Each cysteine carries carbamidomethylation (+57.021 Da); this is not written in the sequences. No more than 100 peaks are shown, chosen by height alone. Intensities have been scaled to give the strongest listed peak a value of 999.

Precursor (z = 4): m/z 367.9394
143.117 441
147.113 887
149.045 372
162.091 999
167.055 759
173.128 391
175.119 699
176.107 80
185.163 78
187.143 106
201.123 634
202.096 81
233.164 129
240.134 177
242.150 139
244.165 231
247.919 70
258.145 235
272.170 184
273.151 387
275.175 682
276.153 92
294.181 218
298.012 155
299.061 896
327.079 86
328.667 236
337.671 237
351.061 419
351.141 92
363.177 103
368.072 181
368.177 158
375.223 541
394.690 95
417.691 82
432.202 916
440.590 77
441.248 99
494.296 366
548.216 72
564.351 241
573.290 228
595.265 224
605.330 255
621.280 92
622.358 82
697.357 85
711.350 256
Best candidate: HQHGITCFLVEK, 99%
PTMs: only the fixed ones | Formula: C65H101N19O18S | Monoisotopic mass: 1467.7293 Da | Mass error: -0.5 ppm | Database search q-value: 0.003 | From protein: Isovaleryl-CoA dehydrogenase, mitochondrial (ivd-1, G5EEH6) | Organism: Caenorhabditis elegans | Precursor neutral mass: 1467.728 Da | Stretches of unproven order: H1-H3, G4-I5, F8-L9
Fragment annotation:
y1: 147.11
b3^2: 202.10
y2-H2O: 258.15
y2: 276.15
b6-H2O^2: 328.67
b6^2: 337.67
y3: 375.22
b7^2: 417.69
b5: 573.29

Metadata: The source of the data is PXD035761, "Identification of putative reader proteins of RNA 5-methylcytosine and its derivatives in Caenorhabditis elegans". The sample is from Caenorhabditis elegans. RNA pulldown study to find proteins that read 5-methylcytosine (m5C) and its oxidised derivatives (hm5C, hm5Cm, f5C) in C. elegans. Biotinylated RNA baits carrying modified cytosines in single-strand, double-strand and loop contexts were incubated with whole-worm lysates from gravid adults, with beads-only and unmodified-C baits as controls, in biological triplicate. Sample details: material: whole worm lysate, RNA bait pulldown; time: gravid adult; medium: NGM plates with E. coli HB101. The peptides result from digestion with trypsin. What were the spectra measured on? Q Exactive. Fragment peaks have been charge-reduced to 1+ wherever their charge could be determined.